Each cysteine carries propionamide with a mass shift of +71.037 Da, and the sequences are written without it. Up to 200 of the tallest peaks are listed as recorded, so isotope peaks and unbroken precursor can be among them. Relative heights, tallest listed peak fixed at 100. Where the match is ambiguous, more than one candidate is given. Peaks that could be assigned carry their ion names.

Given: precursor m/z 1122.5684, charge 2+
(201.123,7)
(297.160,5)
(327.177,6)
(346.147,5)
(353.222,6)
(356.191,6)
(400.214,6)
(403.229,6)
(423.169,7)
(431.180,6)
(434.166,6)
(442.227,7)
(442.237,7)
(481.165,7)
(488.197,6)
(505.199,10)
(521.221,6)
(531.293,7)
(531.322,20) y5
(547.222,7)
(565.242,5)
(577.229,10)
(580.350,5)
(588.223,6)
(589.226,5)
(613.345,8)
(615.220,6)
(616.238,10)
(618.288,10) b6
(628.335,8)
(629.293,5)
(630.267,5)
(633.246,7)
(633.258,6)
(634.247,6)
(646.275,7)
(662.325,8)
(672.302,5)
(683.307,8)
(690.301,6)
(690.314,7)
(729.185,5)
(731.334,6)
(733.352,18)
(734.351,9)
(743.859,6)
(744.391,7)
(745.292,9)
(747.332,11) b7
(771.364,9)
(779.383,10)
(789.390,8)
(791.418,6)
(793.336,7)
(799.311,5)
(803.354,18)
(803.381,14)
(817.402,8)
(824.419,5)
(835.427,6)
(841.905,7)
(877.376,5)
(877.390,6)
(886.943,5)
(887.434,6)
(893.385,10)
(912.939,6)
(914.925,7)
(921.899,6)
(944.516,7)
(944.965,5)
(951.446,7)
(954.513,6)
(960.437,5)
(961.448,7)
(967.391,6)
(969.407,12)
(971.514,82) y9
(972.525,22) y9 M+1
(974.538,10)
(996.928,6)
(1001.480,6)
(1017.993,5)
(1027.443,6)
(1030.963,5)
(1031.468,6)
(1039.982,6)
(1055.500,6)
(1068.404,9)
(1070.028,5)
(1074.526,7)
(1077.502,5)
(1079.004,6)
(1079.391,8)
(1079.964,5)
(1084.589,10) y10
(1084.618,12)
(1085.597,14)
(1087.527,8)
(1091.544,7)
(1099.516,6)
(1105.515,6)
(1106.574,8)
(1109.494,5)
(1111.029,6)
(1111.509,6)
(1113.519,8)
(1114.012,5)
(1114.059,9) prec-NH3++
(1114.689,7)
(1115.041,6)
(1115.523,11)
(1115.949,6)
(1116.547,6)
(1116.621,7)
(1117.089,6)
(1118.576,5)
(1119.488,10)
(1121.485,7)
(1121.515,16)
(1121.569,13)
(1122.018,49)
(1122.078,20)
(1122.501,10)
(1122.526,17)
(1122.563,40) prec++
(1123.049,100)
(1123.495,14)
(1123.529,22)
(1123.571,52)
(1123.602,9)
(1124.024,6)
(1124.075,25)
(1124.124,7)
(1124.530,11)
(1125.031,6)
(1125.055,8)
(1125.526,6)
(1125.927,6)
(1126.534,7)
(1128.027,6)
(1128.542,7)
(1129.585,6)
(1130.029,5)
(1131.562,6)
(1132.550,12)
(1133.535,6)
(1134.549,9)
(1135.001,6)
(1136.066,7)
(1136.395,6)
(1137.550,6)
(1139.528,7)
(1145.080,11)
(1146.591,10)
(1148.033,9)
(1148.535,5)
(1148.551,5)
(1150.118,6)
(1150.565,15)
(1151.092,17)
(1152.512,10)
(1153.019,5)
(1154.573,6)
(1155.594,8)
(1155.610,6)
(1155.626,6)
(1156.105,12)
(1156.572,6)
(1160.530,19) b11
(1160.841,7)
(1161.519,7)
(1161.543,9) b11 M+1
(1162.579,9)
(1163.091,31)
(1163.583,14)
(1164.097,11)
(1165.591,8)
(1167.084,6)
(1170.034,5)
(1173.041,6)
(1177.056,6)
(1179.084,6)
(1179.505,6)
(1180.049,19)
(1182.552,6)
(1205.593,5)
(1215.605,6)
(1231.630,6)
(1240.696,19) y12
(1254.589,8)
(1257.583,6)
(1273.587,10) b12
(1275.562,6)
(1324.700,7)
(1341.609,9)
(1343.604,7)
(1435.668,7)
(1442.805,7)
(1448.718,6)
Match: ALSCTAEEQGVLPDDLSGVIR [0.75]
Measured neutral mass: 2243.122 Da

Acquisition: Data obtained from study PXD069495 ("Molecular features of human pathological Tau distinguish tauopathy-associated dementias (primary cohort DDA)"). This one is from Homo sapiens. Sample conditions: material: cerebral cortex; clinical group: chronic traumatic encephalopathy; extract: sarkosyl-insoluble fraction. Digestion of the proteins employed trypsin. Recorded on timsTOF Pro.